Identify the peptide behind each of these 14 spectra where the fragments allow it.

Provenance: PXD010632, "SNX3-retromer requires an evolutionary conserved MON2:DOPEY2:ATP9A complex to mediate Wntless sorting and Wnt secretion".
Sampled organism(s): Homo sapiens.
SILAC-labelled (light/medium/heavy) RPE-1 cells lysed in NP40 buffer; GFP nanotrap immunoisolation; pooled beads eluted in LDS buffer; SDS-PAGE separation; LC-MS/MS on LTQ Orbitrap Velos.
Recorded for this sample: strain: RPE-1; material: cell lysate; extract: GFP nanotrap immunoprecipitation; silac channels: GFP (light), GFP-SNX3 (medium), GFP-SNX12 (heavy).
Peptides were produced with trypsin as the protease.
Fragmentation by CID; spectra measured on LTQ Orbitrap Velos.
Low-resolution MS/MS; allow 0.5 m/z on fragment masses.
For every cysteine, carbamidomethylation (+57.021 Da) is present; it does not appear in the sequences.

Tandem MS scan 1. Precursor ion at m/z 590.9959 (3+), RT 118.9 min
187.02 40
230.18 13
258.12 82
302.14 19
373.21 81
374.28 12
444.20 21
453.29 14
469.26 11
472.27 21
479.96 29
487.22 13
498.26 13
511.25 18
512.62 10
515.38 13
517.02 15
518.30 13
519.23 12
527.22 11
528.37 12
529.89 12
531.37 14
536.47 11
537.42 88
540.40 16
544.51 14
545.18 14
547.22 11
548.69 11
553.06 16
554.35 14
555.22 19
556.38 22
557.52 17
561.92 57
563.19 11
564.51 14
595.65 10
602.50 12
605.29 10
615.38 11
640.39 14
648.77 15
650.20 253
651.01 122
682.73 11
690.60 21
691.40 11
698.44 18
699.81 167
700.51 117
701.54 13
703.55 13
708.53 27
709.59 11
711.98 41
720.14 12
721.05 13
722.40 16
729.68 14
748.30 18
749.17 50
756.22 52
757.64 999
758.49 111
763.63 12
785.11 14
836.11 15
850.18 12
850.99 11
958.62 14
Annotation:
  708.53 y7
  479.96 y9(2+)
  537.42 y10(2+)
  650.20 y12(2+)
  699.81 y13(2+)
  757.64 y14(2+)
  258.12 b2
  373.21 b3
  472.27 b4
  690.60 y7-18
  444.20 a4
  374.28 b3+i
  691.40 y7-18+i
  709.59 y7+i
Proposed sequence: AWDVLLDHIQSAALSK(+4), fairly high, 90%
Mods: a SILAC label on K16
Neutral mass: 1769.966 Da

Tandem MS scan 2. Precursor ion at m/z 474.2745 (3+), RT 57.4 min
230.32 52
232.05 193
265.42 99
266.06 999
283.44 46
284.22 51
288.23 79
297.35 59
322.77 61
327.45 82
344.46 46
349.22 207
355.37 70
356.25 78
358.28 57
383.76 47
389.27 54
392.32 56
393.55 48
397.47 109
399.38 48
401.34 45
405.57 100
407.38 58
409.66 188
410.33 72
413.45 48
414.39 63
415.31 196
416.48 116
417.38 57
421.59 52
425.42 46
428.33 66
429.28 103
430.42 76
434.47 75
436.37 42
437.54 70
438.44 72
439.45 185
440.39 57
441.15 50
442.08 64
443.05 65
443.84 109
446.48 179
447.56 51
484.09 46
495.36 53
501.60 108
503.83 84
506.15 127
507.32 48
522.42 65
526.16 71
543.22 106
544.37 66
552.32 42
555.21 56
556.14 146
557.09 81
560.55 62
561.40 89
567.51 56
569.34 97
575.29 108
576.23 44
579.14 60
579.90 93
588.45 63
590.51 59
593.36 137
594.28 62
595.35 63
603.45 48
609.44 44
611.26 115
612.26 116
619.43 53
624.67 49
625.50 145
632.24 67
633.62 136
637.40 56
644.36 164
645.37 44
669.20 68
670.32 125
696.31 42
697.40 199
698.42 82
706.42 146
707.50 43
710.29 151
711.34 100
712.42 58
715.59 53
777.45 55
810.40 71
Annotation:
  284.22 y2
  415.31 y3
  543.22 y4
  644.36 y5
  593.36 b5
  706.42 b6
  777.45 b7
  503.83 b9(2+)
  569.34 b10(2+)
  266.06 y2-18
  575.29 b5-18
  576.23 b5-18+i
  594.28 b5+i
  645.37 y5+i
  707.50 b6+i
Proposed sequence: K(+8)QQISLATQMVR(+10), high, 99%
Mods: a heavy SILAC label on K1 and a heavy SILAC label on R12
Neutral mass: 1419.802 Da

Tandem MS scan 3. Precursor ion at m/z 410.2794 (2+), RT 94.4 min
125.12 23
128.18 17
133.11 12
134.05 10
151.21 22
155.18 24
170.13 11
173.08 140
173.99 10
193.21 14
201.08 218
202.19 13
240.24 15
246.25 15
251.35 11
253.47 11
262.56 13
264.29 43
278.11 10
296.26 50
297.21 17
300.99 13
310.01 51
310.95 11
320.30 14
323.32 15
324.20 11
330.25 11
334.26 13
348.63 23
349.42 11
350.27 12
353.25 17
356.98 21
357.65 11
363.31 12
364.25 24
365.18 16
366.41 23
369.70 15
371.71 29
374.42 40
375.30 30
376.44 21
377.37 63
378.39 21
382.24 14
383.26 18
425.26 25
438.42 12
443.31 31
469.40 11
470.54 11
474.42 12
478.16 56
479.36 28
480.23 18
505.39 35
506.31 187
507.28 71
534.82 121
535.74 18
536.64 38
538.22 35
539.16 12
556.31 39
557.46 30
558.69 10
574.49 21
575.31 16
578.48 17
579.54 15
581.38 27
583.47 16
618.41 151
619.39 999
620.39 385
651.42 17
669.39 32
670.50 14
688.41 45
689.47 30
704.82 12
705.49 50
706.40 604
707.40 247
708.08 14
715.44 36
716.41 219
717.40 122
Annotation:
  151.21 y1
  264.29 y2
  377.37 y3
  506.31 y4
  619.39 y5
  706.40 y6
  201.08 b2
  443.31 b4
  556.31 b5
  669.39 b6
  688.41 y6-18
  296.26 b3-18
  425.26 b4-18
  538.22 b5-18
  173.08 a2
  378.39 y3+i
  507.28 y4+i
  539.16 b5-18+i
  620.39 y5+i
  670.50 b6+i
  707.40 y6+i
Proposed sequence: LSLELLK(+4), fairly high, 95%; LSLEIIK(+4), very low, 5%
The sequence fits with Ile and with Leu.
Mods: a SILAC label on K7
Neutral mass: 818.544 Da

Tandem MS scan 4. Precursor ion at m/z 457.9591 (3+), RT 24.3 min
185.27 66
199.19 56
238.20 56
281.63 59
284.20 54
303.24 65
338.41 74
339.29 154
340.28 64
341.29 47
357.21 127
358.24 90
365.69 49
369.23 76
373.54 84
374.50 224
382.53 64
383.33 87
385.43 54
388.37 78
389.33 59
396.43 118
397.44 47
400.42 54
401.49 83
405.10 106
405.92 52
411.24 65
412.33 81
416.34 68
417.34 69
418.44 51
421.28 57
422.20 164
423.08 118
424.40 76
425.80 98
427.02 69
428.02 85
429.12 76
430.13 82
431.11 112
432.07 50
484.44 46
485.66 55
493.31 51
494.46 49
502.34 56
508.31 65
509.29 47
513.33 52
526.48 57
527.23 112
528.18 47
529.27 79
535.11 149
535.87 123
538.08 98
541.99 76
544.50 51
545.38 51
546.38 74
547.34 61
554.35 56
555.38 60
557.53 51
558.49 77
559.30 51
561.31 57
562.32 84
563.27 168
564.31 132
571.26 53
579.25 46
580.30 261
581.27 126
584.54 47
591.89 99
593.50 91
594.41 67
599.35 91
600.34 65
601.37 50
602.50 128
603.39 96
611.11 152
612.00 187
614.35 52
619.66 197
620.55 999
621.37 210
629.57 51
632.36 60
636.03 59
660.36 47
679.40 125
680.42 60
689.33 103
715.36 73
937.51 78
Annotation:
  238.20 y2
  339.29 y3
  580.30 y5
  679.40 y6
  405.10 y7(2+)
  937.51 y8
  591.89 y10(2+)
  620.55 y11(2+)
  303.24 b3
  562.32 y5-18
  563.27 y5-17
  602.50 b11-18(2+)
  581.27 y5+i
  680.42 y6+i
Proposed sequence: K(+4)GIK(+4)EEVQLTSK(+4), high, 99%
Mods: a SILAC label on K1, a SILAC label on K4 and a SILAC label on K12
Neutral mass: 1370.855 Da

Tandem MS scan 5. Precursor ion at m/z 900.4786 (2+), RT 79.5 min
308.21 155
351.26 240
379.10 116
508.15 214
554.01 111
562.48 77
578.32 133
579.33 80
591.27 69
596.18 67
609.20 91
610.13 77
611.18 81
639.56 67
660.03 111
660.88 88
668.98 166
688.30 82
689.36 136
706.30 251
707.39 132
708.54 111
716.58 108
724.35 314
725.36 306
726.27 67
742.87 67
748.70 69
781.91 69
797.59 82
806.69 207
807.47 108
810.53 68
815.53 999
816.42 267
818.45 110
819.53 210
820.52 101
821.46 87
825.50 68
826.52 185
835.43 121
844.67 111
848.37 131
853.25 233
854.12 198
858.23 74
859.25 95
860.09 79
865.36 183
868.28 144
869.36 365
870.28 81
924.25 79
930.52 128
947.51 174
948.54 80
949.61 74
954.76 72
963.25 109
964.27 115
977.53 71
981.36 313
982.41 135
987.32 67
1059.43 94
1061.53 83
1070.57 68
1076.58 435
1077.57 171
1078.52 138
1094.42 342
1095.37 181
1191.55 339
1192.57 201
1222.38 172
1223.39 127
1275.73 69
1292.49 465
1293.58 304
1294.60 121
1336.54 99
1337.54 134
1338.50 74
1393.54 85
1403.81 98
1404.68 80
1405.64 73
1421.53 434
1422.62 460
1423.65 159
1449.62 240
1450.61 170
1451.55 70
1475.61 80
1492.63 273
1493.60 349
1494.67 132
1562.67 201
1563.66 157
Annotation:
  351.26 y3
  578.32 y5
  706.30 y6
  819.53 y7
  947.51 y8
  1076.58 y9
  1191.55 y10
  596.18 y10(2+)
  1292.49 y11
  1421.53 y12
  1492.63 y13
  815.53 y14(2+)
  308.21 b3
  379.10 b4
  508.15 b5
  609.20 b6
  724.35 b7
  853.25 b8
  981.36 b9
  1094.42 b10
  1222.38 b11
  1336.54 b12
  1449.62 b13
  1562.67 b14
  781.91 b14(2+)
  688.30 y6-18
  689.36 y6-17
  1475.61 y13-17
  591.27 b6-18
  963.25 b9-18
  964.27 b9-17
  707.39 y6+i
  820.52 y7+i
  948.54 y8+i
  982.41 b9+i
  1077.57 y9+i
  1095.37 b10+i
  1192.57 y10+i
  1223.39 b11+i
  1293.58 y11+i
  1422.62 y12+i
  1450.61 b13+i
  1563.66 b14+i
Proposed sequence: LGHAETDEQLQNIISK(+4), high, 99%
Mods: a SILAC label on K16
Neutral mass: 1798.943 Da

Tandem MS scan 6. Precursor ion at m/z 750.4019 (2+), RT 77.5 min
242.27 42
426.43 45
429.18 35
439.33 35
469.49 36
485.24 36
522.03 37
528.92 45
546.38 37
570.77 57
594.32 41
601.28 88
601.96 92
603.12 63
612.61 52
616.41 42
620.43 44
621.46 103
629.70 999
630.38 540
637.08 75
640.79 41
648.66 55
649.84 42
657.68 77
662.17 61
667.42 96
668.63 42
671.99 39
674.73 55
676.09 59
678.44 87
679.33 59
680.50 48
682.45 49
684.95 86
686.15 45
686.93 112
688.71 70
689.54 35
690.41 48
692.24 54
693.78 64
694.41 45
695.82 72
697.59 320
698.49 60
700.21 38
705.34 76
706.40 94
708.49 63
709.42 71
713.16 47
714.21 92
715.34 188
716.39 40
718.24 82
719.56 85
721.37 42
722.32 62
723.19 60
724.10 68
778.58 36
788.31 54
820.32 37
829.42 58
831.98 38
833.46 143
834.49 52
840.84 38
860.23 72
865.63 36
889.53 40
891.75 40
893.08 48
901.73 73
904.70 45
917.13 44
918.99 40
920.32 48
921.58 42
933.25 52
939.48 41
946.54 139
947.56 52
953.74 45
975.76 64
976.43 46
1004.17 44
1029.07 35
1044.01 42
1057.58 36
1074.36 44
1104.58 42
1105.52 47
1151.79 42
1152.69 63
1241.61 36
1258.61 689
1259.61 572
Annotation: none
Proposed sequence: not identified
Neutral mass: 1498.789 Da

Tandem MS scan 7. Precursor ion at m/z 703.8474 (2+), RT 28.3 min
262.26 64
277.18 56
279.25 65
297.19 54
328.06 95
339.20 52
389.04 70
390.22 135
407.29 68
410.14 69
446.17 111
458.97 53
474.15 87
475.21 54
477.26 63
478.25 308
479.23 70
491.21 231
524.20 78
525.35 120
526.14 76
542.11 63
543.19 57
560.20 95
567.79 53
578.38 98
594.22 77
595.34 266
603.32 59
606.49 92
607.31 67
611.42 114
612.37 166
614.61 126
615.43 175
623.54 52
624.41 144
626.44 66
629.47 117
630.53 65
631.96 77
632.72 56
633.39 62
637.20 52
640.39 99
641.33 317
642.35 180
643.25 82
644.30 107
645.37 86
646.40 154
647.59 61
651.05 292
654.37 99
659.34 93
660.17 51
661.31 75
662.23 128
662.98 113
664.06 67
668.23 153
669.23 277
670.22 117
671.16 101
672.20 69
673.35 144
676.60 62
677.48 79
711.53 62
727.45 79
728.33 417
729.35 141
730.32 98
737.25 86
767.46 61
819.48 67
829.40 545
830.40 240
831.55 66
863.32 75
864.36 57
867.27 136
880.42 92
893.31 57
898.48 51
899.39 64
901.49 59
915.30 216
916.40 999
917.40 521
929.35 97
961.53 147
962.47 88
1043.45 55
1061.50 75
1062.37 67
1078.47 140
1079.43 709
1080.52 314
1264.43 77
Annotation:
  279.25 y2
  407.29 y3
  478.25 y4
  641.33 y5
  728.33 y6
  829.40 y7
  916.40 y8
  1079.43 y9
  668.23 y12(2+)
  328.06 b4
  491.21 b5
  929.35 b9
  390.22 y3-17
  898.48 y8-18
  899.39 y8-17
  1061.50 y9-18
  474.15 b5-17
  560.20 b6-18
  661.31 b7-18
  662.23 b7-17
  479.23 y4+i
  729.35 y6+i
  830.40 y7+i
  917.40 y8+i
  1080.52 y9+i
Proposed sequence: AAGQYSTSYAQQK(+4), high, 99%
Mods: a SILAC label on K13
Neutral mass: 1405.680 Da

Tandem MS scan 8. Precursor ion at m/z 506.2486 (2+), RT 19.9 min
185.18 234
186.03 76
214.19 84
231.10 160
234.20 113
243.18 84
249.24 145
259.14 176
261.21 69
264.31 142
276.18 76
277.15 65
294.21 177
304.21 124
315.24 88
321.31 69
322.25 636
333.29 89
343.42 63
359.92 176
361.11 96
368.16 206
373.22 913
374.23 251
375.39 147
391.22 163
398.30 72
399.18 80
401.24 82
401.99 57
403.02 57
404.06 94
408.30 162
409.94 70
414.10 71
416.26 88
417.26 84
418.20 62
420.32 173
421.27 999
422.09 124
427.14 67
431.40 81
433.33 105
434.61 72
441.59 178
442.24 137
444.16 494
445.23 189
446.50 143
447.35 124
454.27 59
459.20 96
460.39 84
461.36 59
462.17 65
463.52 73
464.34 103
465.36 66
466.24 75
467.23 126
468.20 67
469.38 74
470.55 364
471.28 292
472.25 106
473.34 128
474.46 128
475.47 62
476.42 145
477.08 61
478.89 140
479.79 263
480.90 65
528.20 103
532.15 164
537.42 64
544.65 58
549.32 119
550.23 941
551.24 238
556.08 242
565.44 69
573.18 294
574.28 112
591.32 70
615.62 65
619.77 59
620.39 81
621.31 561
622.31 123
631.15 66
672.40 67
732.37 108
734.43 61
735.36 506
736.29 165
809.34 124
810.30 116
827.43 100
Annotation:
  185.18 y1
  322.25 y2
  421.27 y3
  550.23 y4
  621.31 y5
  735.36 y6
  277.15 b2
  391.22 b3
  462.17 b4
  591.32 b5
  827.43 b7
  304.21 y2-18
  259.14 b2-18
  373.22 b3-18
  444.16 b4-18
  672.40 b6-18
  809.34 b7-18
  249.24 a2
  422.09 y3+i
  551.24 y4+i
  622.31 y5+i
  736.29 y6+i
Proposed sequence: EFNAEVHR(+10), high, 99%
Mods: a heavy SILAC label on R8
Neutral mass: 1010.483 Da

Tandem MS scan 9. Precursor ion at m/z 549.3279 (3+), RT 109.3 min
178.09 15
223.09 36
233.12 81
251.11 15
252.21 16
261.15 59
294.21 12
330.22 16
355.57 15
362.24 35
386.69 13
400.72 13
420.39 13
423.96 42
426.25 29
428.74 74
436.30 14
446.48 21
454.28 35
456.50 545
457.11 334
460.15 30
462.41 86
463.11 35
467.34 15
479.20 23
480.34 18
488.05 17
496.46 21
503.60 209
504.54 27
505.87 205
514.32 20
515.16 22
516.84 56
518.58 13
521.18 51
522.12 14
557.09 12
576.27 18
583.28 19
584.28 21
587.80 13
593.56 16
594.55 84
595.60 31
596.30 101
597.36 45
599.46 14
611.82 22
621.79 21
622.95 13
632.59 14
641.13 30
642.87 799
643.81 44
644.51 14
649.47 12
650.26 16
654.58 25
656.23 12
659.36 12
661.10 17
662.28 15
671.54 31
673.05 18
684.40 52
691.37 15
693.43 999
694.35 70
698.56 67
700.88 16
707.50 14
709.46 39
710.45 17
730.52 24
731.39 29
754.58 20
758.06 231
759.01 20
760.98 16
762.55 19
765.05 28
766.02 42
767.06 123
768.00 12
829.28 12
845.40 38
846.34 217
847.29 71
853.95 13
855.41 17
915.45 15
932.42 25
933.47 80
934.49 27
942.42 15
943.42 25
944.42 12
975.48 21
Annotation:
  426.25 y3
  596.30 y5
  709.46 y6
  846.34 y7
  975.48 y8
  594.55 y10(2+)
  642.87 y11(2+)
  693.43 y12(2+)
  767.06 y13(2+)
  261.15 b2
  362.24 b3
  671.54 b6
  731.39 b13(2+)
  758.06 y13-18(2+)
  233.12 a2
  597.36 y5+i
  710.45 y6+i
  847.29 y7+i
Proposed sequence: IFTPIVEHLGLQIR(+10), high, 99%
Mods: a heavy SILAC label on R14
Neutral mass: 1644.962 Da

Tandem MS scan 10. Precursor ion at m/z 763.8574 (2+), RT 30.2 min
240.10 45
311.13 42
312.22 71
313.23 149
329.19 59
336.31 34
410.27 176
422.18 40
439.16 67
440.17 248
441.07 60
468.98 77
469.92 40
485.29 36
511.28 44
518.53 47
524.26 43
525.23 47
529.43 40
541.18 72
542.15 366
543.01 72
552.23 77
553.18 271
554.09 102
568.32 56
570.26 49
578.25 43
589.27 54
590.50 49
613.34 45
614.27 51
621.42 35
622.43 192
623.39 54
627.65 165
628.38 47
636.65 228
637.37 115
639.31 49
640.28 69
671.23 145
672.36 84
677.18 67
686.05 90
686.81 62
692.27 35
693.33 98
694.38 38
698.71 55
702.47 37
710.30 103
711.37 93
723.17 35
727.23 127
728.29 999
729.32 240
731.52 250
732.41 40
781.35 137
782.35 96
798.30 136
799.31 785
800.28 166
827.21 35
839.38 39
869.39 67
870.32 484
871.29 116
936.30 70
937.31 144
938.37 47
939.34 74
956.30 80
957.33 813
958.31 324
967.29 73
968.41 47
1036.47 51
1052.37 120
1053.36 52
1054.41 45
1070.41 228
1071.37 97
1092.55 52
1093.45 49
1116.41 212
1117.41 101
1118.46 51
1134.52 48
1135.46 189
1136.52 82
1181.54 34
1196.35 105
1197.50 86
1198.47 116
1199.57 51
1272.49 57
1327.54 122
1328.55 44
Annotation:
  313.23 y3
  485.29 y5
  542.15 y6
  671.23 y7
  799.31 y9
  870.32 y10
  957.33 y11
  1070.41 y12
  1198.47 y13
  1327.54 y14
  329.19 b3
  570.26 b5
  524.26 y6-18
  525.23 y6-17
  939.34 y11-18
  1181.54 y13-17
  311.13 b3-18
  439.16 b4-18
  440.17 b4-17
  552.23 b5-18
  553.18 b5-17
  639.31 b6-18
  640.28 b6-17
  710.30 b7-18
  781.35 b8-18
  839.38 b9-17
  967.29 b10-18
  1196.35 b13-18
  728.29 y8 or b7
  441.07 b4-17+i
  543.01 y6+i
  554.09 b5-17+i
  672.36 y7+i
  800.28 y9+i
  871.29 y10+i
  958.31 y11+i
  1071.37 y12+i
  1197.50 b13-18+i
  1199.57 y13+i
  1328.55 y14+i
Proposed sequence: QAEQLSAAGEGGDAGR(+10), high, 99%
Mods: a heavy SILAC label on R16
Neutral mass: 1525.700 Da

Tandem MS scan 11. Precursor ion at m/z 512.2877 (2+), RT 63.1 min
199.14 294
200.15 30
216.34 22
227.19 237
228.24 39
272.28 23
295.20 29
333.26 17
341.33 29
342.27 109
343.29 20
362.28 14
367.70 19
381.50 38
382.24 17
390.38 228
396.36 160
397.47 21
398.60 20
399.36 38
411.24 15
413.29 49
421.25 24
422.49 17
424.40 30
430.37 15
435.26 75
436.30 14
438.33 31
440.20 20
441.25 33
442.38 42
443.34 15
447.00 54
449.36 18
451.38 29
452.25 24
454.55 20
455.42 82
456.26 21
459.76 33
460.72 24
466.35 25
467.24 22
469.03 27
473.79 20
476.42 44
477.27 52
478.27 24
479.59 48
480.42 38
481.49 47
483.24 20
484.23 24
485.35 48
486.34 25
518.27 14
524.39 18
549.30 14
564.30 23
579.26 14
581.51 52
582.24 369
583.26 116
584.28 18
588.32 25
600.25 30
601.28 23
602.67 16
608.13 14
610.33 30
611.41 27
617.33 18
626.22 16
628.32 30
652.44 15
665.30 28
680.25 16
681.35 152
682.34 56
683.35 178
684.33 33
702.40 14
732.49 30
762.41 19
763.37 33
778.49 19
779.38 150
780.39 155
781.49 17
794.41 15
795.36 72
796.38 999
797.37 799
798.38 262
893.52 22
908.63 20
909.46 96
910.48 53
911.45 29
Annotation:
  295.20 y2
  396.36 y3
  582.24 y4
  683.35 y5
  342.27 y5(2+)
  797.37 y6
  227.19 b2
  341.33 b3
  442.38 b4
  628.32 b5
  564.30 y4-18
  665.30 y5-18
  779.38 y6-18
  780.39 y6-17
  390.38 y6-18(2+)
  610.33 b5-18
  199.14 a2
  397.47 y3+i
  443.34 b4+i
  583.26 y4+i
  684.33 y5+i
  781.49 y6-17+i
  798.38 y6+i
Proposed sequence: LLNTWTNR(+6), high, 99%
Mods: a heavy SILAC label on R8
Neutral mass: 1022.561 Da

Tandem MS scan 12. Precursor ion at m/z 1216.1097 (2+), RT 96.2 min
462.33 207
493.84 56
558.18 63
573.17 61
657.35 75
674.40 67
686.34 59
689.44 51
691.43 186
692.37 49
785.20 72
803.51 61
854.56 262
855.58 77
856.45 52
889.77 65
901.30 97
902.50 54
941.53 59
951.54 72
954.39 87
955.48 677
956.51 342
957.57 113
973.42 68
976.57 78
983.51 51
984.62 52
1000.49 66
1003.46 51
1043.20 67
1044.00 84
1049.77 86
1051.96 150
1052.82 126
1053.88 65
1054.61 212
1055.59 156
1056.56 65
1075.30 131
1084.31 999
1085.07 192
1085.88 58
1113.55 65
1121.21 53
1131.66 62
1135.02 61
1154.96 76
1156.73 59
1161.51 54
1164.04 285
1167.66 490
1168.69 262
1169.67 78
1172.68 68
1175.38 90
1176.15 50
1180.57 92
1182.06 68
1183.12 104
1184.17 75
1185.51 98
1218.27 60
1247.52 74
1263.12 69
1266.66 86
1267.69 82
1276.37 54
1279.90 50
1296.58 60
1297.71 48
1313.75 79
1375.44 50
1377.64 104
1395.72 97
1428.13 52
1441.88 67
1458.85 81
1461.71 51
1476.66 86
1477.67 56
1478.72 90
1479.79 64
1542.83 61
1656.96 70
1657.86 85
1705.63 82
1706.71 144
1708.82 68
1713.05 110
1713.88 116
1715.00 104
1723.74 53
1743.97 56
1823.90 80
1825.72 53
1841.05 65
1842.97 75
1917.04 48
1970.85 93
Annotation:
  462.33 y4
  691.43 y7
  854.56 y8
  955.48 y9
  1054.61 y10
  1167.66 y11
  1266.66 y12
  1713.05 y16
  1841.05 y17
  1084.31 y20(2+)
  1377.64 b12
  1476.66 b13
  674.40 y7-17
  1823.90 y17-17
  1075.30 y20-18(2+)
  1247.52 b11-17
  1723.74 b15-17
  692.37 y7+i
  855.58 y8+i
  956.51 y9+i
  1055.59 y10+i
  1168.69 y11+i
  1267.69 y12+i
  1477.67 b13+i
  1713.88 y16+i
Proposed sequence: YTPTQQGNM(ox)QVLVTYGGDPIPK(+8), high, 99%
Mods: oxidation on M9 and a heavy SILAC label on K22
Neutral mass: 2430.205 Da

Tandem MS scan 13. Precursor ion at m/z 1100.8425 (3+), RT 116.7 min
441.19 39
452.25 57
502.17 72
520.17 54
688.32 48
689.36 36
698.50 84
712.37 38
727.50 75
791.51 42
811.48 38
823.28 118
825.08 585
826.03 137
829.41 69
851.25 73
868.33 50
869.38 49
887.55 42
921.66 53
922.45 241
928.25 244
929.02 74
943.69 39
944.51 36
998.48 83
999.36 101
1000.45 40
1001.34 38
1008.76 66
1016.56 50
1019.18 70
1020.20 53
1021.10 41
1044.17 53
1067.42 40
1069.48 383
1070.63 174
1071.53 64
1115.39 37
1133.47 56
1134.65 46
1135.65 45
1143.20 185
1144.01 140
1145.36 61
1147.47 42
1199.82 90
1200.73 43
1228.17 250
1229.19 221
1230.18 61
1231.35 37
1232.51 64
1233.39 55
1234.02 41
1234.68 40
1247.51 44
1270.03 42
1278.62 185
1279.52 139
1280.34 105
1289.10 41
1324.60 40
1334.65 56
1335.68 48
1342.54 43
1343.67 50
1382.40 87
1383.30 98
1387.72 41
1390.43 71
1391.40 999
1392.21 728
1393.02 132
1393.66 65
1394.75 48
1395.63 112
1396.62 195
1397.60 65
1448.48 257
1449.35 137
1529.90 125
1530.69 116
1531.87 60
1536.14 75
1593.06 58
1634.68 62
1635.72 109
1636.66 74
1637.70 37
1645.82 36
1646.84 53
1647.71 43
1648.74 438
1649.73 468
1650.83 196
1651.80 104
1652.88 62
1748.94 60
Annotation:
  452.25 y3
  688.32 y5
  851.25 y6
  922.45 y7
  1069.48 y8
  1232.51 y9
  1395.63 y10
  698.50 y10(2+)
  1648.74 y13
  825.08 y13(2+)
  1019.18 y16(2+)
  1143.20 y18(2+)
  1199.82 y19(2+)
  1228.17 y20(2+)
  1278.62 y21(2+)
  1391.40 y23(2+)
  1448.48 y24(2+)
  1529.90 y25(2+)
  520.17 b4
  1016.56 b9
  1382.40 y23-18(2+)
  502.17 b4-18
  829.41 b7-17
  998.48 b9-18
  999.36 b9-17
  1247.51 b11-17
  1635.72 b14-17
  1396.62 a12
  1000.45 b9-17+i
  1070.63 y8+i
  1233.39 y9+i
  1636.66 b14-17+i
  1649.73 y13+i
Proposed sequence: QNYNPQTGIFTCEVPGVYYFAYHVHCK(+8), high, 99%
Mods: a heavy SILAC label on K27
Neutral mass: 3299.506 Da

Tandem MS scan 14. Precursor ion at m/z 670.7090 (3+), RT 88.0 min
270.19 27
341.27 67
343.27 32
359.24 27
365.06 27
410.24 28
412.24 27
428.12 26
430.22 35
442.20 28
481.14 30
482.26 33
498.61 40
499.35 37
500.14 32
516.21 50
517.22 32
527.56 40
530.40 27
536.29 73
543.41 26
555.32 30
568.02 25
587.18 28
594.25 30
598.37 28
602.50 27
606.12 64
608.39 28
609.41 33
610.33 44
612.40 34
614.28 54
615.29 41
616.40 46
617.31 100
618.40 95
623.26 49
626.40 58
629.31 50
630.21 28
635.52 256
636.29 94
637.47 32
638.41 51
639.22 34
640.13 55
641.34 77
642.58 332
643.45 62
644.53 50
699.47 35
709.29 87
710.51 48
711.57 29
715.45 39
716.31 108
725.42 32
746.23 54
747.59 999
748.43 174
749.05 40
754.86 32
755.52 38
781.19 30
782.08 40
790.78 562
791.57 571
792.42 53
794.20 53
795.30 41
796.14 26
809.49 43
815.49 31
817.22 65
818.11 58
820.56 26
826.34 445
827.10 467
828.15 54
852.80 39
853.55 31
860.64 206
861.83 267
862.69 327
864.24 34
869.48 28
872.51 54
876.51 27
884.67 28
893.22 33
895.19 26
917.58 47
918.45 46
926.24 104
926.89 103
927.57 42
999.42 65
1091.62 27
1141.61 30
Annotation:
  715.45 y6
  642.58 y12(2+)
  747.59 y14(2+)
  790.78 y15(2+)
  826.34 y16(2+)
  861.83 y17(2+)
  926.24 y18(2+)
  359.24 b4
  430.22 b5
  614.28 b7
  716.31 b15(2+)
  709.29 b8-18
Proposed sequence: ASEAASPLPDSPGDK(+8)LVIVK(+8), high, 99%
Mods: a heavy SILAC label on K15 and a heavy SILAC label on K20
Neutral mass: 2009.105 Da